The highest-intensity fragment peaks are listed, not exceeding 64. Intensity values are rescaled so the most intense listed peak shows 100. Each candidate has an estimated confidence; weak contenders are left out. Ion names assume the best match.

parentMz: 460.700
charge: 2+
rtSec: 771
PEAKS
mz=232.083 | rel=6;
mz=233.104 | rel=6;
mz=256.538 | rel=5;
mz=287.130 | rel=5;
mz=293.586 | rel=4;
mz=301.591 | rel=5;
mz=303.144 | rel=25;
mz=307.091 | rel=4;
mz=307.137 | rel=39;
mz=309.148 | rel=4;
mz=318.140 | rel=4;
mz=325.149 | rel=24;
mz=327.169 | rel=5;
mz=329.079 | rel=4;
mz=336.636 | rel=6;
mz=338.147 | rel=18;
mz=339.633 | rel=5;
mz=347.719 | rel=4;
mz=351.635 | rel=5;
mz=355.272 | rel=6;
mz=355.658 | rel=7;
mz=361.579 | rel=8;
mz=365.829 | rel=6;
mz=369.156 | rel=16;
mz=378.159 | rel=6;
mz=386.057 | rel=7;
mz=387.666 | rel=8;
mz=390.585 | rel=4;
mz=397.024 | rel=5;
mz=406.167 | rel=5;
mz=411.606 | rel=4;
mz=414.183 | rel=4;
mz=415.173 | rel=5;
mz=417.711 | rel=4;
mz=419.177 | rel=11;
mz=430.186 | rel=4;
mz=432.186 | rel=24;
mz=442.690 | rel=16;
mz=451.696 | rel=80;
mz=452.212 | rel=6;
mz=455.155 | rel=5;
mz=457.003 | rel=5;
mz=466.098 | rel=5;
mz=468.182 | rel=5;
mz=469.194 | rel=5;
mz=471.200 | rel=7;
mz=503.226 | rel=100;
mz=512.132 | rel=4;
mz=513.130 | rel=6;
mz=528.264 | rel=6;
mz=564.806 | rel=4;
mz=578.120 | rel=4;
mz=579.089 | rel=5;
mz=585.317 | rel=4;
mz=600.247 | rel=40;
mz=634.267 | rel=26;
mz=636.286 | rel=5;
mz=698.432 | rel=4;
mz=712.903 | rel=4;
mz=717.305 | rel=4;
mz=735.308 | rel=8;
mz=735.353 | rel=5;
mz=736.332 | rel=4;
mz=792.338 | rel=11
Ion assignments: 303.144 y2 +HF | 432.186 y3 +E | 503.226 y4 +A | 634.267 y5 +M | 735.308 y6 +T | 792.338 y7 +G | 287.130 b3 +QGT | 378.159 b7++ | 414.183 y3-H2O | 717.305 y6-H2O | 387.666 y7-H2O++ | 471.200 b5-H2O | 600.247 b6-H2O | 369.156 b7-H2O++ | 451.696 precursor-H2O++ | 338.147 internal AEH
Proposed peptide: QGTMAEHF [0.99]
Chemical formula: C39H57N11O13S
Explained intensity: 55%
Cleavages seen: 7 of 7
Taxon: Mus musculus
Neutral mass: 919.385 Da
Order taken from the database: none

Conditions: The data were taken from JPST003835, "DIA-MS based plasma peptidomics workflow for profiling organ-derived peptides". Derived from Mus musculus. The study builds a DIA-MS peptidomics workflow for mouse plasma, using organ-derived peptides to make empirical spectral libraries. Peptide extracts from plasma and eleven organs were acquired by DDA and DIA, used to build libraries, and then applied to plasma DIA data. Recorded for this sample: material: plasma; extract: endogenous peptide extract. Protease treatment was omitted before the peptides were measured. Mass spectrometer used: timsTOF HT.